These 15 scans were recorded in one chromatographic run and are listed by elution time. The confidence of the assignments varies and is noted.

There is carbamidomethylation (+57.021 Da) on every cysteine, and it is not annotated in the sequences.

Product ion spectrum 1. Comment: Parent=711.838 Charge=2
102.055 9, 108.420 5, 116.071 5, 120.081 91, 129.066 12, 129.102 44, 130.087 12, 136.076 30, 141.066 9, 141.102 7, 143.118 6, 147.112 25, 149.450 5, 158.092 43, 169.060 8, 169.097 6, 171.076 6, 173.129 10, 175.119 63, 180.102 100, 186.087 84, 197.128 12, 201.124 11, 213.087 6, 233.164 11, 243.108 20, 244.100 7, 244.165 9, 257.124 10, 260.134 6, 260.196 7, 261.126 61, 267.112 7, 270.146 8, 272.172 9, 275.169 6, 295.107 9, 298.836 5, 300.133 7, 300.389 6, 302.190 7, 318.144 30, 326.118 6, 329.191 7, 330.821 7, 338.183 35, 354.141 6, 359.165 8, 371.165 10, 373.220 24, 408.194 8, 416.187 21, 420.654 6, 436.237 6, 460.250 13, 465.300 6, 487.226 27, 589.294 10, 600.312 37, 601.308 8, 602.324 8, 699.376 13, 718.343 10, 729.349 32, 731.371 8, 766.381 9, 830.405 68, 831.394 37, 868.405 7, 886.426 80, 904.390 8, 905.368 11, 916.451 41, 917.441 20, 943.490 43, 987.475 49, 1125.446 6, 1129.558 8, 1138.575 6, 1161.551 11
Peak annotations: immonium E 102.055, immonium F 120.081, y1-H2O 129.102, y1-NH3 130.087, y1 147.112, internal-GGA 186.087, b2-CH4SO 197.128, y2-NH3 201.124, internal-GGAG 243.108, internal-GAGA 257.124, b2 261.126, y3 275.169, b3 408.194, y6 460.250, y7 589.294, y10 886.426, y12 1161.551
Candidate peptides:
1) IM[Oxidation]FQPAEEGGAGAK at M+1 (confidence 99%)
Elemental formula: C61H96N16O21S
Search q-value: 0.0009

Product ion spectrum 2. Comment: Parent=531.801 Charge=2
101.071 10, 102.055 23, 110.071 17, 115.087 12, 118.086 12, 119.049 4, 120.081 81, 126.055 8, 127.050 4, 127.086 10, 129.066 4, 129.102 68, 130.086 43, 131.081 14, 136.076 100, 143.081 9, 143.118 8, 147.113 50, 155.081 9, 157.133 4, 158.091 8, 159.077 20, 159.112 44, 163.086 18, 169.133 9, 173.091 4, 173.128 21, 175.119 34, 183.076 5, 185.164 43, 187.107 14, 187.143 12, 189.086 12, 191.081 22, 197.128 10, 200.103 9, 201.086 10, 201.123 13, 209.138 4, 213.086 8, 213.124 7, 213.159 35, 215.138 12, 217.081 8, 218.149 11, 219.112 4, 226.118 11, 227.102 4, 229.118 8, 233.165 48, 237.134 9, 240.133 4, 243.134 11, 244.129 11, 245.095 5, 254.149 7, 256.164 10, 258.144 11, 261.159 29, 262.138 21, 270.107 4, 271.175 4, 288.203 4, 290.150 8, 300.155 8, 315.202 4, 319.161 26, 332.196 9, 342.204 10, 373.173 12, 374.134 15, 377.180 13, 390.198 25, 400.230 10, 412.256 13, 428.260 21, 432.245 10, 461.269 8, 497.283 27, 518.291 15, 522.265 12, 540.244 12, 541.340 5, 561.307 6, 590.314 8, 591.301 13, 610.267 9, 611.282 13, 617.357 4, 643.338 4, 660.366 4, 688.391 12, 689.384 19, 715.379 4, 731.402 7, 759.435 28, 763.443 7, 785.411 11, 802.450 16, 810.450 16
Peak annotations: immonium F 120.081, y1-H2O 129.102, y1-NH3 130.086, y1 147.113, a2 233.165, y2-H2O 244.129, b2 261.159, y2 262.138, internal-FAA 290.150, y3 319.161, b3 332.196, y4-NH3 373.173, y4 390.198, y6-NH3 643.338, y6 660.366, y7 731.402, y8-NH3 785.411
Candidate peptides:
1) IFAAVK[Carbamyl]AGDK (confidence 85%)
Elemental formula: C48H79N13O14
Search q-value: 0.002

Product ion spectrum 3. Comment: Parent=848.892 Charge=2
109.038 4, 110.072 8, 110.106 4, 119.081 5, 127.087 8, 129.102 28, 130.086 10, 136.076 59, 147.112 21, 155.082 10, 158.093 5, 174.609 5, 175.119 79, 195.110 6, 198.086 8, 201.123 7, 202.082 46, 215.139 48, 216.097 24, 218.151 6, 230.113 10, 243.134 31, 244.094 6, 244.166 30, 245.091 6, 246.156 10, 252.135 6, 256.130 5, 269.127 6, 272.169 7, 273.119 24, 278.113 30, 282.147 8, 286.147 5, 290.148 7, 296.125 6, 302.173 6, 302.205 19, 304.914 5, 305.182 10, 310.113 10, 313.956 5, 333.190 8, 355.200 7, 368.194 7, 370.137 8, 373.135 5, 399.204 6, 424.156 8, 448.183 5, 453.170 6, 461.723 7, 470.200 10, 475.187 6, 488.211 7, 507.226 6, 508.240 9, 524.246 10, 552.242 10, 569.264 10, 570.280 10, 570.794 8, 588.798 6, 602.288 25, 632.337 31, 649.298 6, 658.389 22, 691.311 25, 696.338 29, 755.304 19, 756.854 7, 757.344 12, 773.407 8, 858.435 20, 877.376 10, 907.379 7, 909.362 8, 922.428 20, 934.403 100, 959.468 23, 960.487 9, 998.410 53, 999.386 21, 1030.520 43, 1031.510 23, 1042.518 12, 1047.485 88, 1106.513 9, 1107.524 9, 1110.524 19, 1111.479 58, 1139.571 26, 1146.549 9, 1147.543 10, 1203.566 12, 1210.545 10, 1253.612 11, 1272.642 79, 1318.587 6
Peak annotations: y1-H2O 129.102, y1-NH3 130.086, immonium Y 136.076, y1 147.112, y2-NH3 201.123, y2 218.151, b2 278.113, y3 305.182, y8++ 461.723, b5-H2O 475.187, y11++ 602.288, y6-CH4SO 632.337, y6 696.338, y8-CH4SO 858.435, y8 922.428, y10-CH4SO 1042.518, y10 1106.513, y10 isotope 1107.524, y11-CH4SO 1139.571, y11 1203.566, y13-CH4SO 1253.612
Candidate peptides:
1) YNTGGPPSPEPM[Oxidation]FSAK at M+1 (confidence 85%)
Elemental formula: C75H110N18O25S
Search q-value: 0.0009

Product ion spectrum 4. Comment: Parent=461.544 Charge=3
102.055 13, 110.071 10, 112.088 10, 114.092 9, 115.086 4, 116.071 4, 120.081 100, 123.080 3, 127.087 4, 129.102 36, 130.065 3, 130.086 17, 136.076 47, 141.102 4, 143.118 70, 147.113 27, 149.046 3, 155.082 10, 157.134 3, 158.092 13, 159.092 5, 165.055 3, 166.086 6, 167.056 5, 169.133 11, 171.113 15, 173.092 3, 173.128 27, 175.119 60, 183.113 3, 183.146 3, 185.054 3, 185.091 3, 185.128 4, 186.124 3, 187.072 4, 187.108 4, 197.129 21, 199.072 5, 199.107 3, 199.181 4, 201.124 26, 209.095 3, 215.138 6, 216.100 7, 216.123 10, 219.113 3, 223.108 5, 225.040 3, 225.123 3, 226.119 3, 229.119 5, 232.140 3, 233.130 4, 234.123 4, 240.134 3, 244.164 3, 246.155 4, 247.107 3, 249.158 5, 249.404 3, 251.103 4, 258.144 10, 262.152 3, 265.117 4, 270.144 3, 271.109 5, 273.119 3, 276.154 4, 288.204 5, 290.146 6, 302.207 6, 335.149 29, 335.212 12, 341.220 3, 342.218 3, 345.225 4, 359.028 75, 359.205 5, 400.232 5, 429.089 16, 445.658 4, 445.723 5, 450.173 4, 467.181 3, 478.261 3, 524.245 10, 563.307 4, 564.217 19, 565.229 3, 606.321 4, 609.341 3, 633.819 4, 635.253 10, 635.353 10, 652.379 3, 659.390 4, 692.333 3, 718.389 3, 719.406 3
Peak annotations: immonium E 102.055, immonium R-NH3 112.088, immonium F 120.081, y1-NH3 158.092, y1 175.119, b2-NH3 199.072, b2 216.100, y2 335.149, y3 450.173, y5 564.217, y6 635.253
Candidate peptides:
1) TNVEGVFAGGDCR at M+1 (confidence 95%)
Elemental formula: C56H88N18O21S
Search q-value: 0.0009

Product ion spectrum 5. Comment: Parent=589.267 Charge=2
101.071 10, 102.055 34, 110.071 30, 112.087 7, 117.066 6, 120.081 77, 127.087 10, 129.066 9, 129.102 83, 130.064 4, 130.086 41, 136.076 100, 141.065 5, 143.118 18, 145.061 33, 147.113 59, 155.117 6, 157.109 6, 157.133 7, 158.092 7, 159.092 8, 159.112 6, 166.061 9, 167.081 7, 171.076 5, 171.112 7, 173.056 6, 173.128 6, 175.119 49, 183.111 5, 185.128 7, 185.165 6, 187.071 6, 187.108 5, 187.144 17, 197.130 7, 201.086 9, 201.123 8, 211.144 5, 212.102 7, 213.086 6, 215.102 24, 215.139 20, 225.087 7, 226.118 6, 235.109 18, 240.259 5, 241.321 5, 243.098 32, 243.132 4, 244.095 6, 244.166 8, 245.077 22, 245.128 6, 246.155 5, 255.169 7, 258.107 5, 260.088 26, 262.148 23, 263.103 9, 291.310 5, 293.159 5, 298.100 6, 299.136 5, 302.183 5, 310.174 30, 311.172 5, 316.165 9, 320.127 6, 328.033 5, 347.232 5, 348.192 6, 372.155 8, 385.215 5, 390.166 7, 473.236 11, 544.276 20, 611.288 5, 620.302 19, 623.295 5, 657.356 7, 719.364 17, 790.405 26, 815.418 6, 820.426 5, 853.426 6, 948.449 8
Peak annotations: immonium E 102.055, a2 117.066, y1-H2O 129.102, y1-NH3 130.086, immonium Y 136.076, b2 145.061, y1 147.113, b3 260.088, y2 310.174, internal-IAY 348.192, y3 473.236, y4 544.276, y5 657.356
Candidate peptides:
1) SGDEMIAYYK at M+1 (confidence 99%)
Elemental formula: C52H77N11O18S
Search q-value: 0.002

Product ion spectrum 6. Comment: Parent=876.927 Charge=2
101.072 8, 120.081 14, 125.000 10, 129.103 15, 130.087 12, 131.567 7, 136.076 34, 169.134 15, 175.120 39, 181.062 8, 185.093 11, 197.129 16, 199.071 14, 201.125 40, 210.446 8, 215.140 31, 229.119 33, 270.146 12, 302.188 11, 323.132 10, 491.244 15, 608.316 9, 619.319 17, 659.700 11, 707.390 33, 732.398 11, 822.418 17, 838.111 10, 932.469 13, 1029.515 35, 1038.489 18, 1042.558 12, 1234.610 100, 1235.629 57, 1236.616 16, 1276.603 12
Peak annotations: immonium Q 101.072, immonium F 120.081, internal-PV-CO 169.134, y1 175.120, internal-PV 197.129, a2 201.125, b2 229.119, y5 608.316, y6 707.390, y7 822.418, y9 1038.489, y11 1234.610
Candidate peptides:
1) VESTTPVTDDVGTFQR at M+1 (confidence 90%)
Elemental formula: C74H118N20O29
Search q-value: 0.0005

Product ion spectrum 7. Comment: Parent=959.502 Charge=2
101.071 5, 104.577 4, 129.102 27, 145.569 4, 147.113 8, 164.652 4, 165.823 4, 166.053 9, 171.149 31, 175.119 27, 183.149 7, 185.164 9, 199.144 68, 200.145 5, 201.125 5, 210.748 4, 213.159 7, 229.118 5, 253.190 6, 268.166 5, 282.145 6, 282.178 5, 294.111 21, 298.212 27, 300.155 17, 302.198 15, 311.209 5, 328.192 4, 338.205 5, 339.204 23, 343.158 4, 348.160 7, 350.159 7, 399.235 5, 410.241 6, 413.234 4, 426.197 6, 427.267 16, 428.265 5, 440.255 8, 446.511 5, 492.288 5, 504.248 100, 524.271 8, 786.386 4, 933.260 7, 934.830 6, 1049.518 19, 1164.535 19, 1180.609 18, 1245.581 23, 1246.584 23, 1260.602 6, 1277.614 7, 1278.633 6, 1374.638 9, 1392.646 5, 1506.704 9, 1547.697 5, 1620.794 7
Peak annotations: a2 171.149, y1 175.119, b2 199.144, b3 298.212, internal-IDN 343.158, y9 1049.518, y10 1164.535, y11-NH3 1260.602, y11 1277.614, y12-NH3 1374.638, y13 1506.704
Candidate peptides:
1) VVVIDNLDNSSEESIKR at M+1 (confidence 90%)
Elemental formula: C80H137N23O31
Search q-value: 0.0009

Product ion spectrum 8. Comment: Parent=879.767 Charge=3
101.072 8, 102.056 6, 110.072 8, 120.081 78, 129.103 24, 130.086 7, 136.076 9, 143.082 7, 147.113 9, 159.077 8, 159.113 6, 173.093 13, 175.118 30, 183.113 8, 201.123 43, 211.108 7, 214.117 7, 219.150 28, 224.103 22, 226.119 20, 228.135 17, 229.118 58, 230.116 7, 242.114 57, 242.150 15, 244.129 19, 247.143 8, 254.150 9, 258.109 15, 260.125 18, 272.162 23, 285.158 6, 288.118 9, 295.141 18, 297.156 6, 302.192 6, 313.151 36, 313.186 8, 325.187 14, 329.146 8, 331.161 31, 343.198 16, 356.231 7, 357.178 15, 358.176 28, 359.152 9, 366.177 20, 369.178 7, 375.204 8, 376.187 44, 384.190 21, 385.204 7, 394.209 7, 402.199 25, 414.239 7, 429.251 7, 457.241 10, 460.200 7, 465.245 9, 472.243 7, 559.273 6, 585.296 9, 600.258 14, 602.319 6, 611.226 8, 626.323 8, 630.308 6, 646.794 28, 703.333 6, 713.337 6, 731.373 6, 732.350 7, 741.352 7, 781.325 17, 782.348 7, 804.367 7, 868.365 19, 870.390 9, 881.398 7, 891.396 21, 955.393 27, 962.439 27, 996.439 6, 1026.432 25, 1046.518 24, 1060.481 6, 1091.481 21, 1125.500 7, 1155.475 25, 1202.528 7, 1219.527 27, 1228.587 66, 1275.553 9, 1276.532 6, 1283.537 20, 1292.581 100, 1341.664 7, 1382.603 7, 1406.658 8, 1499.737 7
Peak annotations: immonium E 102.056, y1-H2O 129.103, y1-NH3 130.086, y1 147.113, b2 159.077, internal-PAG 226.119, b3-H2O 242.114, internal-AAV 242.150, internal-TAA 244.129, internal-AVT-H2O 254.150, b3 260.125, internal-AVT 272.162, internal-SEA 288.118, internal-PAGA 297.156, b4-H2O 313.151, b4 331.161, internal-TAAV 343.198, internal-NKD 358.176, b5-H2O 384.190, b5 402.199, b7 602.319, y12++ 646.794, y13++ 703.333, y7-H2O 891.396, y8 996.439, y12-CH4SO 1228.587, y12-NH3 1275.553, y12 1292.581, y13-CH4SO 1341.664, y15-CH4SO 1499.737
Candidate peptides:
1) ASTAAVTSEAALSALPAGASNKDEM[Oxidation]EK at M+1 (confidence 90%)
Elemental formula: C108H182N30O44S
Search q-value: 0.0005

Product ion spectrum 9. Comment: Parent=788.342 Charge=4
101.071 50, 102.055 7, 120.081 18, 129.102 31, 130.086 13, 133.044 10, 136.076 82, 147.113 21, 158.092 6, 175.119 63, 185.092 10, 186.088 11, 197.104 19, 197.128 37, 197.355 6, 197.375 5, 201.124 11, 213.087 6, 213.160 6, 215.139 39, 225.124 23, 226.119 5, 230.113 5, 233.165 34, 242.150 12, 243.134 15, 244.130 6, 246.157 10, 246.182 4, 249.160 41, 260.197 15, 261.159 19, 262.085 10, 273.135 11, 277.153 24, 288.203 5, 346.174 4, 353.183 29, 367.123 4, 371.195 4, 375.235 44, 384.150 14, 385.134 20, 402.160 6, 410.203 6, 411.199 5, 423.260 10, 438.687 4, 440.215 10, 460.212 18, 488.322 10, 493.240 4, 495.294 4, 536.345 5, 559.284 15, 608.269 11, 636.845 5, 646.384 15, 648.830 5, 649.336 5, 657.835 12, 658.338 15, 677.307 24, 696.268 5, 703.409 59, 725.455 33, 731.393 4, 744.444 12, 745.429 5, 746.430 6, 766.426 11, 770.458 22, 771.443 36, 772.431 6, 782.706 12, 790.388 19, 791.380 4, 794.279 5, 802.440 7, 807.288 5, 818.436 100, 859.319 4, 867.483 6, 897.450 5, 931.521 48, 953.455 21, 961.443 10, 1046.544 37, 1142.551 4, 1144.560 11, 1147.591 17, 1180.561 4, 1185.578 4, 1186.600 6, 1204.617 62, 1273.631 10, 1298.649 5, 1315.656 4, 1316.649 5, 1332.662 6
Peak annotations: immonium Q 101.071, immonium E 102.055, y1-H2O 129.102, y1-NH3 130.086, a1 133.044, immonium Y 136.076, y1 147.113, y2 260.197, a2 262.085, y3 423.260, y4 536.345, b5 696.268, y6 766.426, b6 859.319, y7 867.483, y9 1142.551
Candidate peptides:
1) CEDKYYQLEEM[Oxidation]EDKEN[Deamidated]CTTELYLK at M+2 (confidence 50%)
2) CEDKYYQLEEM[Oxidation]EDKENCTTELYLK at M+3 (confidence 35%)
A deamidated peptide is hard to tell from a heavier isotope of the unmodified one.

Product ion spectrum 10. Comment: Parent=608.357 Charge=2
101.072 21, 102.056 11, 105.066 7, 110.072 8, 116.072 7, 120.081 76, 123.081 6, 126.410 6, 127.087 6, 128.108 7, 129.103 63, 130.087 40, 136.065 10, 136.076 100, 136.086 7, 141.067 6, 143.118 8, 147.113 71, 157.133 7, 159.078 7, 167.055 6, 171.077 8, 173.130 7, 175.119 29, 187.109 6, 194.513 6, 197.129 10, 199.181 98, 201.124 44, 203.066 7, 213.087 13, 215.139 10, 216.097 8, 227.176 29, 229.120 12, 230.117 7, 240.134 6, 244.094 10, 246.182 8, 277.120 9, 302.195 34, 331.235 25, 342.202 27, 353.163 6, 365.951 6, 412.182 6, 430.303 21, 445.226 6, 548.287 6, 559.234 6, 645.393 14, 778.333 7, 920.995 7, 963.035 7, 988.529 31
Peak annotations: immonium Q 101.072, y1-H2O 129.103, y1-NH3 130.087, y1 147.113, a2 199.181, b2 227.176, y3 331.235, b3 342.202, y4 430.303, y6 645.393, y9 988.529
Candidate peptides:
1) LLDLDQSVAIK at M+1 (confidence 99%)
Elemental formula: C54H95N13O18
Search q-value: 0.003

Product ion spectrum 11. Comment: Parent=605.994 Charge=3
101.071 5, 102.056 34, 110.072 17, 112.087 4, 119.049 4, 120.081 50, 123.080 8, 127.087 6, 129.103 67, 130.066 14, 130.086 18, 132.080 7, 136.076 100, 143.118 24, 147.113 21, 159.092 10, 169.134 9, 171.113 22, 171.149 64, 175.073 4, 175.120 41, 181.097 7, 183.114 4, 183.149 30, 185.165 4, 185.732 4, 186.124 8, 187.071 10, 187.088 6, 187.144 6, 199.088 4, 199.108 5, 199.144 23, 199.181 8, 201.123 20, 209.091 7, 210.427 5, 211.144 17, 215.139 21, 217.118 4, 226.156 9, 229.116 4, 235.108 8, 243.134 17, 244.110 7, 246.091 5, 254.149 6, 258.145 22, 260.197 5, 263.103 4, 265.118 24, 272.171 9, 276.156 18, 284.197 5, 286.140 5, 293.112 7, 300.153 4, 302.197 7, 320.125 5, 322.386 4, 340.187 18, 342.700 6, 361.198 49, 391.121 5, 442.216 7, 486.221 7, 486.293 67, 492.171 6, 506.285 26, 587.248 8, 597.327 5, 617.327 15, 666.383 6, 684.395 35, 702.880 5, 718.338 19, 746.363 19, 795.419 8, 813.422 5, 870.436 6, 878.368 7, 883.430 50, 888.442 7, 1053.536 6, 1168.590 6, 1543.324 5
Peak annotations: immonium Q 101.071, immonium E 102.056, y1-H2O 129.103, y2-NH3++ 130.066, y1-NH3 130.086, y1 147.113, a2 199.181, y2-H2O 258.145, y2 276.156, internal-LGI 284.197, internal-DLG 286.140, internal-GIE 300.153, internal-IEP 340.187, y6++ 342.700, y4 486.293, y11-H2O++ 597.327, y6-H2O 666.383, y6 684.395, b6 718.338, y7-H2O 795.419, y7 813.422, b8-H2O 870.436, b8 888.442
Candidate peptides:
1) ILTM[Oxidation]QDLGIEPTPIEK at M+2 (confidence 90%)
Elemental formula: C80H136N18O27S
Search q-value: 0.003

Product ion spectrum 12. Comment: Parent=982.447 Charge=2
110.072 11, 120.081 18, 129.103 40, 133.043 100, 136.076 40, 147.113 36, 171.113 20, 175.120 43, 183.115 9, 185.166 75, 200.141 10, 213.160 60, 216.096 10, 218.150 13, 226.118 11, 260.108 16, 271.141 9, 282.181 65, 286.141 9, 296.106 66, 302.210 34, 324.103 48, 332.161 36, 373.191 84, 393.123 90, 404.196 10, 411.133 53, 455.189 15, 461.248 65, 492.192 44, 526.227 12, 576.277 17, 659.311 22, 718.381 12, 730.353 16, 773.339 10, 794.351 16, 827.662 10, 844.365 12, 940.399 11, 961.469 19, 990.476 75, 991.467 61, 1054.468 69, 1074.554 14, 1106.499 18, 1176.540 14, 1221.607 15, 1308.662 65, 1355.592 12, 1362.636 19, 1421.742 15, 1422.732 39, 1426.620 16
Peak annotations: y1-H2O 129.103, immonium C(cam) 133.043, immonium Y 136.076, y1 147.113, a2 185.166, y2-H2O 200.141, b2 213.160, y2 218.150, internal-VAD 286.141, internal-PYA 332.161, b3 373.191, internal-CYS-H2O 393.123, internal-CYS 411.133, y4 461.248, y5 576.277, y6-CH4SO 659.311, y7-CH4SO 730.353, y7 794.351, y8-NH3 940.399, y9 1054.468, y11-CH4SO 1176.540, y13-CH4SO 1362.636, y13 1426.620
Candidate peptides:
1) IVCYSVADPYAM[Oxidation]DGWAK at M+2 (confidence 99%)
Elemental formula: C88H128N20O27S2
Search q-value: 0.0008

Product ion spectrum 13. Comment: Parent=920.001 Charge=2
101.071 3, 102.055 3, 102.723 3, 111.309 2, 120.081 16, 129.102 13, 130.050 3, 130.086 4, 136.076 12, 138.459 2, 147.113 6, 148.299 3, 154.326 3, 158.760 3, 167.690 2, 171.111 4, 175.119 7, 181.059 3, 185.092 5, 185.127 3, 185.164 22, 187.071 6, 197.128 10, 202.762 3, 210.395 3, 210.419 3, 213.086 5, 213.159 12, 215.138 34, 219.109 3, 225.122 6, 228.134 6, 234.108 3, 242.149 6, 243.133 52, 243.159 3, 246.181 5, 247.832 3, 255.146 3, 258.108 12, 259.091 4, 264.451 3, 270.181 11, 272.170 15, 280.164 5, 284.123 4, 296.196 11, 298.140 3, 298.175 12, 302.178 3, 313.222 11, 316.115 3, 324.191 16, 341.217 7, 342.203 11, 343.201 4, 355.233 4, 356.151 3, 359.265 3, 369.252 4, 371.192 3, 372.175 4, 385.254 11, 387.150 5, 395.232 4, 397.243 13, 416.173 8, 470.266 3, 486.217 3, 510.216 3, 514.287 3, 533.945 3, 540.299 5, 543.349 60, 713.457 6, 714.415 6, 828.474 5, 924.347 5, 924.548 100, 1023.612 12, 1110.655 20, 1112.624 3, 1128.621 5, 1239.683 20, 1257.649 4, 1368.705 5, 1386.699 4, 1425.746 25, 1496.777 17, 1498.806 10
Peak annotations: a1 102.055, internal-VA 171.111, y1 175.119, internal-LV-CO 185.164, internal-GE 187.071, internal-VP 197.128, internal-LV 213.159, a2 215.138, b2-H2O 225.122, internal-VAG 228.134, b2 243.133, y2-NH3 255.146, internal-AGE 258.108, internal-EE 259.091, y2 272.170, internal-PIS-H2O 280.164, internal-PIS 298.175, internal-GEE 316.115, b3-H2O 324.191, internal-LVAG 341.217, b3 342.203, y3 385.254, internal-AGEE 387.150, b4-H2O 395.232, internal-SVPI 397.243, b5 470.266, internal-PISLE 540.299, y6 714.415, y8 924.548, y9 1023.612, y10 1110.655, y11 1239.683, y13 1425.746, y14 1496.777
Candidate peptides:
1) ELVAGEESVPISLEIPR at M+1 (confidence 99%)
Elemental formula: C81H136N20O28
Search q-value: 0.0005

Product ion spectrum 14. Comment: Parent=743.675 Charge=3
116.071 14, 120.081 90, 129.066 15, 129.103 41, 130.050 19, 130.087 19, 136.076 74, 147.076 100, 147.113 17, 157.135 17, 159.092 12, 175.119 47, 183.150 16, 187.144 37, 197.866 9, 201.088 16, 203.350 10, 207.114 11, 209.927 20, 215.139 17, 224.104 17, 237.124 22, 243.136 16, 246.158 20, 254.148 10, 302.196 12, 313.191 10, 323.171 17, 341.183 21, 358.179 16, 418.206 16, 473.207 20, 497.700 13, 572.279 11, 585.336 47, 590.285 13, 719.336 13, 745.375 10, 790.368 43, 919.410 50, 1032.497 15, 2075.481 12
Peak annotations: immonium Y 136.076, y1 175.119, y4 418.206, y6-H2O 572.279, y6 590.285, y7 719.336, y8 790.368, y9 919.410, y10 1032.497
Candidate peptides:
1) QDEEYM[Oxidation]LSAILEAETAGGER at M+1 (confidence 90%)
Elemental formula: C92H146N24O38S
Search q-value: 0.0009

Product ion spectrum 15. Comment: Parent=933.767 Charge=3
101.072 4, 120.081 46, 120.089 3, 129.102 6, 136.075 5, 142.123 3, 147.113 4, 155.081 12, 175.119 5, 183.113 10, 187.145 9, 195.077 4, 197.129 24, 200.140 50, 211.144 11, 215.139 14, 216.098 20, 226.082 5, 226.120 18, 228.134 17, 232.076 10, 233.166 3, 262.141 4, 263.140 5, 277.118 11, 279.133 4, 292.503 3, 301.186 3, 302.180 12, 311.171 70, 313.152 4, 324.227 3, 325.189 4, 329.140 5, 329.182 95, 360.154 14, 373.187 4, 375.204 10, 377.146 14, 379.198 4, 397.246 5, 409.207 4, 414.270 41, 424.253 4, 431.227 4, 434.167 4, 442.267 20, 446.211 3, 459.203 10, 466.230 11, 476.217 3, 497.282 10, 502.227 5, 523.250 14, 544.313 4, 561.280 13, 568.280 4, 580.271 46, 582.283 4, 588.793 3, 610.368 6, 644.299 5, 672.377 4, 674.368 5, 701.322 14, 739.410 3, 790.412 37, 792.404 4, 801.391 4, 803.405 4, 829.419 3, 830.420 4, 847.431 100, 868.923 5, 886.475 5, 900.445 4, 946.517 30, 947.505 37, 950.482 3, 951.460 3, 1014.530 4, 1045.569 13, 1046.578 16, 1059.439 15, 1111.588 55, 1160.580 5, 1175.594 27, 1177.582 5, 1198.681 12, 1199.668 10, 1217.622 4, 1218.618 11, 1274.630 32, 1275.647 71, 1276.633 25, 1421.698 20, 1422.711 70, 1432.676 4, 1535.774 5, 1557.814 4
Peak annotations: immonium Q 101.072, immonium F 120.081, y1 175.119, b2 232.076, b4 459.203, y5-CH4SO 497.282, y5 561.280, y6-CH4SO 610.368, y6 674.368, y7-CH4SO 739.410, y7 803.405, y8-CH4SO 886.475, y8 950.482, b9 1059.439, y11-CH4SO 1111.588, y11 1175.594, y23-H2O++ 1274.630
Candidate peptides:
1) ACQVEEDNIFETSVPGAFELPM[Oxidation]AAR at M+2 (confidence 60%)

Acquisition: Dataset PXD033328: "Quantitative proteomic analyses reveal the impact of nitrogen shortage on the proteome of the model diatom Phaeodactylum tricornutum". The specimen is from Phaeodactylum tricornutum. Sample details: strain: Pt1 CCMP2561; material: cells; time: 7 days. Proteins were cut into peptides with trypsin. Acquisition details: instrument Q Exactive HF, fragmentation HCD.